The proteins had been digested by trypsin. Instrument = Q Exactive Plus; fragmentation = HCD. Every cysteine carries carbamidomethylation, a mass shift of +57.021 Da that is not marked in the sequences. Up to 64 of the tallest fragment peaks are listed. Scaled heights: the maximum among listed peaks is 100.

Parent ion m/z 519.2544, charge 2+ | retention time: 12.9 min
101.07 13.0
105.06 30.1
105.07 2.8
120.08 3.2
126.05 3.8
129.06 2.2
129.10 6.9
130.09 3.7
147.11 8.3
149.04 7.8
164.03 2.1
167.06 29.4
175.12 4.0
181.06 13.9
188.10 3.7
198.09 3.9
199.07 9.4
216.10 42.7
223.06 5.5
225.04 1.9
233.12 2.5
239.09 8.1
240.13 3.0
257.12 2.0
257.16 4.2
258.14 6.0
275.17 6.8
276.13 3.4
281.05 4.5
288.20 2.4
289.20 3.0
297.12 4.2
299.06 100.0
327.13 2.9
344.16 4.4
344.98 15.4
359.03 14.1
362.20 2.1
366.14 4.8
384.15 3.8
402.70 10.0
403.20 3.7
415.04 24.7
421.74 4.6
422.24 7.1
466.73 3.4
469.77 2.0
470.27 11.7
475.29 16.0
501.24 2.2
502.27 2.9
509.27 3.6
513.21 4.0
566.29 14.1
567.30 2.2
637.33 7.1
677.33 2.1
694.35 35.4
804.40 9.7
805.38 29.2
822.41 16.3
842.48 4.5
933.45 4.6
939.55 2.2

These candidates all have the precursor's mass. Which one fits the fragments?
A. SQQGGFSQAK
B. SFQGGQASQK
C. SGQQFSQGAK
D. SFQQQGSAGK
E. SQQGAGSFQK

It is E, SQQGAGSFQK. b and y ions matched: 6 for A, 3 for B, 3 for C, 3 for D and 10 for E.

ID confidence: 99%
Identified fragments:
ion	m/z
imm Q	101.07
imm F	120.08
y1-H2O+	129.10
y1-NH3+	130.09
y1+	147.11
a2+	188.10
b2-H2O+	198.09
b2-NH3+	199.07
b2+	216.10
QGA internal	257.12
y2-H2O+	257.16
y2-NH3+	258.14
y2+	275.17
b3-NH3+	327.13
b3+	344.16
b4-NH3+	384.15
y8-H2O++	402.70
y8-NH3++	403.20
y3+	422.24
y9-H2O++	466.73
y4+	509.27
y5+	566.29
y6+	637.33
y7+	694.35
y8-H2O+	804.40
y8-NH3+	805.38
y8+	822.41
y9-NH3+	933.45